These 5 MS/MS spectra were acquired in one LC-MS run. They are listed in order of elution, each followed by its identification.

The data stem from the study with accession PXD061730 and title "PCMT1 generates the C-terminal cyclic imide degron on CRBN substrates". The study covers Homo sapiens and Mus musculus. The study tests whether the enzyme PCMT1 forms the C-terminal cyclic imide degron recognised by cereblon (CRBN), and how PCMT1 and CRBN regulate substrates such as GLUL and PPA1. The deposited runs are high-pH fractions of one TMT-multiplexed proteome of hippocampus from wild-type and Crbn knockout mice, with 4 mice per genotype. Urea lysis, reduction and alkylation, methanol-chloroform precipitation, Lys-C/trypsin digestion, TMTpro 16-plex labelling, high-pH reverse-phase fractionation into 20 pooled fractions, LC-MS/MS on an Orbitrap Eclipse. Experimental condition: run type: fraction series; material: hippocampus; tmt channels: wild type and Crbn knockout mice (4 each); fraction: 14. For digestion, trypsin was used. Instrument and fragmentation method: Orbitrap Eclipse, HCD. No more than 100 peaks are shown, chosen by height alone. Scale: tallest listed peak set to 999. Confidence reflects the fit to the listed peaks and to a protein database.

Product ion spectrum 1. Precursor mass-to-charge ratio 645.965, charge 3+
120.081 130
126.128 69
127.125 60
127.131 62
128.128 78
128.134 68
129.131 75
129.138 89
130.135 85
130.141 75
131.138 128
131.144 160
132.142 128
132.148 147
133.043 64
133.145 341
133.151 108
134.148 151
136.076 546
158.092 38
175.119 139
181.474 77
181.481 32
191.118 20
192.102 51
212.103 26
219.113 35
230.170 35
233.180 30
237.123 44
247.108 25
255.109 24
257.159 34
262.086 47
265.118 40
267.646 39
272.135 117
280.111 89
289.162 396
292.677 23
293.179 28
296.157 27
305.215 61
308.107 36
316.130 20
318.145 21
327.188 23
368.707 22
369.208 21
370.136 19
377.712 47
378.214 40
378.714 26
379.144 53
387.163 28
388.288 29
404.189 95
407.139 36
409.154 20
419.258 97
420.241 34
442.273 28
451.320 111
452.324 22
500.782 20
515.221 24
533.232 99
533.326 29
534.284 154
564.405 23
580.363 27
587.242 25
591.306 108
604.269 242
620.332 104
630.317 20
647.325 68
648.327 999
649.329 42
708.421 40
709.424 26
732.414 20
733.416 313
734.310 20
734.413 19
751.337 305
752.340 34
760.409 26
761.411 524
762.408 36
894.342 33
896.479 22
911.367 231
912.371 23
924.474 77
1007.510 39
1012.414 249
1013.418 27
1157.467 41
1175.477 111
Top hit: [+304.2071]-NDGGIYTC[+57.0215]FAEN[+0.9840]NR, 99%
Mods: a TMTpro tag on the N-terminus, carbamidomethylation on C8 and deamidation on N12
Neutral mass: 1934.873 Da
Fragment annotation: 120.081 F immonium, 126.128 tag reporter, 127.125 tag reporter, 127.131 tag reporter, 128.128 tag reporter, 128.134 tag reporter, 129.131 tag reporter, 129.138 tag reporter, 130.135 tag reporter, 130.141 tag reporter, 131.138 tag reporter, 131.144 tag reporter, 132.142 tag reporter, 132.148 tag reporter, 133.043 C(cam) immonium, 133.145 tag reporter, 133.151 tag reporter, 134.148 tag reporter, 136.076 Y immonium, 158.092 y_1-17, 175.119 y_1, 191.118 int(FA-28), 219.113 int(FA), 237.123 int(YT-28), 247.108 int(YT-18), 262.086 int(TC[+57.0215]), 265.118 int(YT), 272.135 y_2-17, 280.111 int(C[+57.0215]F-28), 289.162 y_2, 305.215 tag ion, 308.107 int(C[+57.0215]F), 379.144 int(C[+57.0215]FA), 387.163 y_3-17, 404.189 y_3, 409.154 int(TC[+57.0215]F), 419.258 b_1, 515.221 y_4-18, 533.232 y_4, 534.284 b_2, 587.242 y_5-17, 591.306 b_3, 604.269 y_5, 620.332 a_4, 630.317 b_4-18, 648.327 b_4, 649.329 b_4 13C, 733.416 a_5, 734.310 y_6-17, 734.413 a_5 13C, 751.337 y_6, 752.340 y_6 13C, 761.411 b_5, 762.408 b_5 13C, 894.342 y_7-17, 896.479 a_6, 911.367 y_7, 912.371 y_7 13C, 924.474 b_6, 1007.510 b_7-18, 1012.414 y_8, 1013.418 y_8 13C, 1157.467 y_9-18, 1175.477 y_9

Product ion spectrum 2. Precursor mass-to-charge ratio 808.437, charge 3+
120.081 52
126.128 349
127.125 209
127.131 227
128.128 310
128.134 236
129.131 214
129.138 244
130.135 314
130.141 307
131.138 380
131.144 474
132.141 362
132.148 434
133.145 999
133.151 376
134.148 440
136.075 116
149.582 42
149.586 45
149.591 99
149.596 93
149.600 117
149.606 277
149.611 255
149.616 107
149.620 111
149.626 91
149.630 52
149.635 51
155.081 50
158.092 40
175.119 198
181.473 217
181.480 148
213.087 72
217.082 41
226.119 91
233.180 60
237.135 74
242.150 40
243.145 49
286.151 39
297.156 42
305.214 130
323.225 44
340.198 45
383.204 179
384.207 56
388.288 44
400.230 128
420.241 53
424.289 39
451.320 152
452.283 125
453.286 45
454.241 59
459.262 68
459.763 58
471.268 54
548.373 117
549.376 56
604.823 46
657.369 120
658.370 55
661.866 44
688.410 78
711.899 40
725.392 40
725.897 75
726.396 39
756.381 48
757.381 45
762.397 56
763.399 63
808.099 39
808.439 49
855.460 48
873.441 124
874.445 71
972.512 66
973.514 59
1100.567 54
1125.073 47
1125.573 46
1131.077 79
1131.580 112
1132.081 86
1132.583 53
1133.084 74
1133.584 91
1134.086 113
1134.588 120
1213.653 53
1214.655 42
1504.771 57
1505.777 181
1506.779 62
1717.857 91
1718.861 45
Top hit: [+304.2071]-FPRPN[+0.9840]YQLQVSESVAPGAR at M+2, 90%
Mods: a TMTpro tag on the N-terminus and deamidation on N5
Neutral mass: 2422.289 Da (M+2 peak)
Fragment annotation: 120.081 F immonium, 126.128 tag reporter, 127.125 tag reporter, 127.131 tag reporter, 128.128 tag reporter, 128.134 tag reporter, 129.131 tag reporter, 129.138 tag reporter, 130.135 tag reporter, 130.141 tag reporter, 131.138 tag reporter, 131.144 tag reporter, 132.141 tag reporter, 132.148 tag reporter, 133.145 tag reporter, 133.151 tag reporter, 134.148 tag reporter, 136.075 Y immonium, 158.092 y_1-17, 175.119 y_1, 226.119 int(APG), 286.151 y_3-17, 297.156 int(APGA), 305.214 tag ion, 383.204 y_4-17, 384.207 y_4-17 13C, 400.230 y_4, 424.289 a_1, 452.283 b_1, 453.286 b_1 13C, 454.241 y_5-17, 459.262 b_5(2+), 459.763 b_5(2+) 13C, 471.268 y_5, 604.823 b_7(2+), 657.369 y_7, 658.370 y_7 13C, 688.410 b_3-17, 725.392 b_9(2+), 725.897 b_9(2+) 13C, 726.396 b_9(2+) 13C2, 873.441 y_9, 874.445 y_9 13C, 972.512 y_10, 973.514 y_10 13C, 1100.567 y_11, 1213.653 y_12, 1214.655 y_12 13C, 1504.771 y_14, 1505.777 y_14 13C, 1506.779 y_14 13C2

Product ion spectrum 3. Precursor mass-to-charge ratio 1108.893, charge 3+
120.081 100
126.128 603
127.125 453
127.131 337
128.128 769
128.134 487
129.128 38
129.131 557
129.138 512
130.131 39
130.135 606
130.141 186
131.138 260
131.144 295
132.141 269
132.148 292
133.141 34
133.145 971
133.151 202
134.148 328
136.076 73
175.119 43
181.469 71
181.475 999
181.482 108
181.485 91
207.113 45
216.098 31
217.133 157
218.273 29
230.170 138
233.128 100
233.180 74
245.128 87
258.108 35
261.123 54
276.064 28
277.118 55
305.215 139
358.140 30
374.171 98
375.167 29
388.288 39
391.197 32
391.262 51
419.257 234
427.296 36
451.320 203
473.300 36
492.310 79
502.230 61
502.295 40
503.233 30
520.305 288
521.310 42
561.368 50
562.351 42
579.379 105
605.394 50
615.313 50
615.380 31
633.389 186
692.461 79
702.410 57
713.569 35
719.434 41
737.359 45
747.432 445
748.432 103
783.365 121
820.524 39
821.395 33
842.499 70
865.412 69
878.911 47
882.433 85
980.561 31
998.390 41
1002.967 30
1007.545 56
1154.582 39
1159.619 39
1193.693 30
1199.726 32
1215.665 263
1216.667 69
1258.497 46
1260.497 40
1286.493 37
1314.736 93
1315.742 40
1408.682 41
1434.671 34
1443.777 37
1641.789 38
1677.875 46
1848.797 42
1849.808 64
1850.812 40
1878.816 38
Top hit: [+304.2071]-NTLNPYYNESFSFEVPFEQIQK[+304.2071] + a sodium ion in place of a proton (+21.982 Da) (site open), 90%
Neutral mass: 3323.657 Da
Fragment annotation: 120.081 F immonium, 126.128 tag reporter, 127.125 tag reporter, 127.131 tag reporter, 128.128 tag reporter, 128.134 tag reporter, 129.128 tag reporter, 129.131 tag reporter, 129.138 tag reporter, 130.131 tag reporter, 130.135 tag reporter, 130.141 tag reporter, 131.138 tag reporter, 131.144 tag reporter, 132.141 tag reporter, 132.148 tag reporter, 133.141 tag reporter, 133.145 tag reporter, 133.151 tag reporter, 134.148 tag reporter, 136.076 Y immonium, 305.215 tag ion, 375.167 int(NPY), 391.262 a_1, 419.257 b_1, 451.320 y_1, 492.310 a_2, 502.295 b_2-18, 520.305 b_2, 521.310 b_2 13C, 561.368 y_2-18, 562.351 y_2-17, 579.379 y_2, 605.394 a_3, 615.380 b_3-18, 633.389 b_3, 692.461 y_3, 719.434 a_4, 747.432 b_4, 748.432 b_4 13C, 820.524 y_4, 1007.545 b_6, 1215.665 y_7, 1216.667 y_7 13C, 1314.736 y_8, 1315.742 y_8 13C, 1443.777 y_9, 1677.875 y_11

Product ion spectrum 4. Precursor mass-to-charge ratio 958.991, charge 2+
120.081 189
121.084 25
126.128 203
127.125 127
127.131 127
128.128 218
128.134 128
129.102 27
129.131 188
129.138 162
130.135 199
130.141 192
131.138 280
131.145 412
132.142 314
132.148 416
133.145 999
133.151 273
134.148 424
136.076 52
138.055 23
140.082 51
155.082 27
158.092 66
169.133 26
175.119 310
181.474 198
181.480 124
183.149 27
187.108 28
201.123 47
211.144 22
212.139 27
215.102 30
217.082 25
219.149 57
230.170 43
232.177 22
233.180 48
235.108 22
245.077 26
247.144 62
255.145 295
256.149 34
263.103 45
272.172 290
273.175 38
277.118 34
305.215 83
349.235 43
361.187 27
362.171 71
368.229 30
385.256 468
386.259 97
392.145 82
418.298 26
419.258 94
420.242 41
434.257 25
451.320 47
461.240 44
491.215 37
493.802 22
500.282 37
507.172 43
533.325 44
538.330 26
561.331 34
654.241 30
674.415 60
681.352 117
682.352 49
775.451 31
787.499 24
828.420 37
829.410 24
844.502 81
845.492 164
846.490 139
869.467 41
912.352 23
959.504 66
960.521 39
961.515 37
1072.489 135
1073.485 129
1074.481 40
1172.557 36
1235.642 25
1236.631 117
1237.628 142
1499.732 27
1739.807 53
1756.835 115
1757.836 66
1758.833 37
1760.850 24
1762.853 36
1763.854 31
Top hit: [+304.2071]-NFDFEDVFVN[+0.9840]IPR, 99%
Mods: a TMTpro tag on the N-terminus and deamidation on N10
Neutral mass: 1915.967 Da
Fragment annotation: 120.081 F immonium, 121.084 F immonium 13C, 126.128 tag reporter, 127.125 tag reporter, 127.131 tag reporter, 128.128 tag reporter, 128.134 tag reporter, 129.131 tag reporter, 129.138 tag reporter, 130.135 tag reporter, 130.141 tag reporter, 131.138 tag reporter, 131.145 tag reporter, 132.142 tag reporter, 132.148 tag reporter, 133.145 tag reporter, 133.151 tag reporter, 134.148 tag reporter, 158.092 y_1-17, 175.119 y_1, 183.149 int(IP-28), 187.108 int(DV-28), 211.144 int(IP), 215.102 int(DV), 217.082 int(ED-28), 219.149 int(VF-28), 235.108 int(FD-28), 245.077 int(ED), 247.144 int(VF), 255.145 y_2-17, 256.149 y_2-17 13C, 263.103 int(FD), 272.172 y_2, 273.175 y_2 13C, 277.118 int(FE), 305.215 tag ion, 362.171 int(DVF), 368.229 y_3-17, 385.256 y_3, 386.259 y_3 13C, 392.145 int(DFE), 419.258 b_1, 461.240 int(DVFV), 491.215 int(FEDV), 500.282 y_4, 507.172 int(DFED), 538.330 a_2, 681.352 b_3, 682.352 b_3 13C, 828.420 b_4, 845.492 y_7, 846.490 y_7 13C, 1072.489 b_6, 1073.485 b_6 13C, 1074.481 b_6 13C2, 1236.631 y_10, 1237.628 y_10 13C

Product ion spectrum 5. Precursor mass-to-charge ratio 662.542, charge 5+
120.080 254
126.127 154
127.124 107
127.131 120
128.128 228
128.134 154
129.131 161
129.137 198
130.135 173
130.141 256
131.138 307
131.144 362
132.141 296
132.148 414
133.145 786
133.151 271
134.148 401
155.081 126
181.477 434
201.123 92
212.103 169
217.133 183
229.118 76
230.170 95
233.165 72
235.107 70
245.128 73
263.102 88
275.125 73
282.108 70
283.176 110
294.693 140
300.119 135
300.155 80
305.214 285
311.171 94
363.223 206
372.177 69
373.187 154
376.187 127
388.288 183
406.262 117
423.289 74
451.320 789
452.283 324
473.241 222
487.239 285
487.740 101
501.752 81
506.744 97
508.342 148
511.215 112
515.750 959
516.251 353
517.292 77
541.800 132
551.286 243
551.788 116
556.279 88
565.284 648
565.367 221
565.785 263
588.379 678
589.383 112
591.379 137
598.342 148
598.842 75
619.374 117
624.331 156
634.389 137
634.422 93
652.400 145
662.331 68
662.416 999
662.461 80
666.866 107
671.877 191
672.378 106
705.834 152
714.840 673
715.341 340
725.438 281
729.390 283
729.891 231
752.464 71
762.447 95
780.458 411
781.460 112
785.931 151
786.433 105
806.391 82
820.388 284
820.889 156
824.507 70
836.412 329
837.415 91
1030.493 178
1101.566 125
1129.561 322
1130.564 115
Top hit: [+304.2071]-TW[+31.9898]PDHGVPSDPGGVLDFLEEVHHK[+304.2071], 90%
Mods: a TMTpro tag on the N-terminus, dioxidation on W2 and a TMTpro tag on K24
Neutral mass: 3307.674 Da
Fragment annotation: 120.080 F immonium, 126.127 tag reporter, 127.124 tag reporter, 127.131 tag reporter, 128.128 tag reporter, 128.134 tag reporter, 129.131 tag reporter, 129.137 tag reporter, 130.135 tag reporter, 130.141 tag reporter, 131.138 tag reporter, 131.144 tag reporter, 132.141 tag reporter, 132.148 tag reporter, 133.145 tag reporter, 133.151 tag reporter, 134.148 tag reporter, 155.081 int(PG), 201.123 int(LD-28), 212.103 int(PGG), 229.118 int(LD), 235.107 int(DF-28), 263.102 int(DF), 275.125 int(HH), 282.108 int(PSD-18), 294.693 y_2(2+), 300.119 int(PSD), 305.214 tag ion, 311.171 int(PGGV), 363.223 y_3(2+), 372.177 int(LEE), 376.187 int(LDF), 406.262 b_1, 451.320 y_1, 487.239 b_5(2+), 487.740 b_5(2+) 13C, 506.744 b_6-18(2+), 511.215 int(PSDPGG), 515.750 b_6(2+), 516.251 b_6(2+) 13C, 541.800 y_6(2+), 556.279 b_7-18(2+), 565.284 b_7(2+), 565.785 b_7(2+) 13C, 588.379 y_2, 589.383 y_2 13C, 598.342 y_7(2+), 598.842 y_7(2+) 13C, 624.331 b_2, 671.877 y_8(2+), 672.378 y_8(2+) 13C, 705.834 b_10-18(2+), 714.840 b_10(2+), 715.341 b_10(2+) 13C, 725.438 y_3, 729.390 y_9(2+), 729.891 y_9(2+) 13C, 785.931 y_10(2+), 786.433 y_10(2+) 13C, 820.388 b_13(2+), 820.889 b_13(2+) 13C, 824.507 y_4, 836.412 b_4, 837.415 b_4 13C, 1030.493 b_6, 1101.566 a_7, 1129.561 b_7, 1130.564 b_7 13C